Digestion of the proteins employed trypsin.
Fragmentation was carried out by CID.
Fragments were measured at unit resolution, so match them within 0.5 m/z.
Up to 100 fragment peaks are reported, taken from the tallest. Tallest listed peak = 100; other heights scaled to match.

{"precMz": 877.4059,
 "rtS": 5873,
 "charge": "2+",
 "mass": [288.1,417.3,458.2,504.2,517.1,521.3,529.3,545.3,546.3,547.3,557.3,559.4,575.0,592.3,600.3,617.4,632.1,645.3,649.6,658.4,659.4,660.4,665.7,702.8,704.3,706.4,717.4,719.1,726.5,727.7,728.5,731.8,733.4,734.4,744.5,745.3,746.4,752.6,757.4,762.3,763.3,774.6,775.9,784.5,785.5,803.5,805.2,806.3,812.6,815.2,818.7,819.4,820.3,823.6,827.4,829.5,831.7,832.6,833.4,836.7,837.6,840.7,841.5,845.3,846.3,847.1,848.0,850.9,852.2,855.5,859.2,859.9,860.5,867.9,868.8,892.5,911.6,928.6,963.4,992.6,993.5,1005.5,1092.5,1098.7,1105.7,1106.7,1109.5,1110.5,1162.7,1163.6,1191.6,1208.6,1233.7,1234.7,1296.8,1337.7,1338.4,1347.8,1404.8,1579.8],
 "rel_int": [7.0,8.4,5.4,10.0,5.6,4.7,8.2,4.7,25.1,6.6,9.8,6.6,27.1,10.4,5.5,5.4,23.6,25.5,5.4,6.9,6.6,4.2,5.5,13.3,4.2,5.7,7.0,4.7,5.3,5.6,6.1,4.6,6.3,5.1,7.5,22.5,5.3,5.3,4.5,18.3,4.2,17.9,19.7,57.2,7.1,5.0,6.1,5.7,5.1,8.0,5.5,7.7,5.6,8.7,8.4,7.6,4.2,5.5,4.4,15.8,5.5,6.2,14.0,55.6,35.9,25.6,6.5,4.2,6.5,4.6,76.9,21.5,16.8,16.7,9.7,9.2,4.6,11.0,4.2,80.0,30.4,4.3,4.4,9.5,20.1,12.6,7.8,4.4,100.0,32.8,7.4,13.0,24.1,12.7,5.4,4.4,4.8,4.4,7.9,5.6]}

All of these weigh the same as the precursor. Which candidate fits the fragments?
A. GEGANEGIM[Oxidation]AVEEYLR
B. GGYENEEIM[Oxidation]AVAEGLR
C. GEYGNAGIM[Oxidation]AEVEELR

C fits best. A count of matched b and y ions gives 4 for A, 10 for B and 23 for C.

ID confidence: 99%
What each peak is:
- 288.1: y(2)
- 417.3: y(3)
- 504.2: b(5)-NH3
- 521.3: b(5)
- 529.3: y(4)-NH3
- 546.3: y(4)
- 547.3: y(4) isotope
- 592.3: b(6)
- 617.4: y(11)++
- 632.1: b(7)-NH3
- 645.3: y(5)
- 702.8: y(13)++
- 745.3: b(8)-NH3
- 746.4: b(8)-NH3 isotope
- 757.4: y(6)-NH3
- 762.3: b(8)
- 763.3: b(8) isotope
- 774.6: y(6)
- 784.5: y(14)++
- 827.4: y(7)-H2O
- 845.3: y(7)
- 846.3: y(7) isotope
- 892.5: b(9)-NH3
- 963.4: b(10)-NH3
- 992.6: y(8)
- 993.5: y(8) isotope
- 1092.5: b(11)-NH3
- 1105.7: y(9)
- 1106.7: y(9) isotope
- 1109.5: b(11)
- 1110.5: b(11) isotope
- 1162.7: y(10)
- 1163.6: y(10) isotope
- 1191.6: b(12)-NH3
- 1208.6: b(12)
- 1233.7: y(11)
- 1234.7: y(11) isotope
- 1337.7: b(13)
- 1347.8: y(12)
- 1404.8: y(13)
- 1579.8: b(15)